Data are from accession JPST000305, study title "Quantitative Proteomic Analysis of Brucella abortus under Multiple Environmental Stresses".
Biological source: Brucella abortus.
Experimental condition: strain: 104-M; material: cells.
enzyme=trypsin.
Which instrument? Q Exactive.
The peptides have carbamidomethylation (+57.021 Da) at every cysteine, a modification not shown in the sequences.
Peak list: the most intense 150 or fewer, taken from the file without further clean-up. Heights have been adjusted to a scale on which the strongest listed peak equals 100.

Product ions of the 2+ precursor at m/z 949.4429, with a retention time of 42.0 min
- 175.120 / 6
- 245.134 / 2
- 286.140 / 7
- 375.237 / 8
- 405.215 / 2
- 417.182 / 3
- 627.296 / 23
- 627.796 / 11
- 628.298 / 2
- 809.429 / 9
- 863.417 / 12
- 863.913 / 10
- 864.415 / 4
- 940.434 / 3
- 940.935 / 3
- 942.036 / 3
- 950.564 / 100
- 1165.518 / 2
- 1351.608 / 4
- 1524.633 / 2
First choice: GDIMIDAGNSDYRDTVR
Confidence: fairly confident, 90%
Next best: nothing close
Mods: none
Bond coverage: 7 of 16
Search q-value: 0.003
Protein: 6-phosphogluconate dehydrogenase, decarboxylating (gnd, Q579X5)
Residues: 96-112
Species: Brucella abortus
Ions assigned:
* 175.12 = y1
* 245.13 = IM internal
* 286.14 = b3
* 375.24 = y3
* 417.18 = b4
* 627.30 = y11^2+
* 627.80 = y11^2+ isotope
* 628.30 = y11^2+ 2nd isotope
* 809.43 = y6
* 863.42 = y15^2+
* 863.91 = y15^2+ isotope
* 864.42 = y15^2+ 2nd isotope
* 940.43 = parent-18^2+
* 940.94 = parent-17^2+
* 1165.52 = y10-17
* 1351.61 = y12-17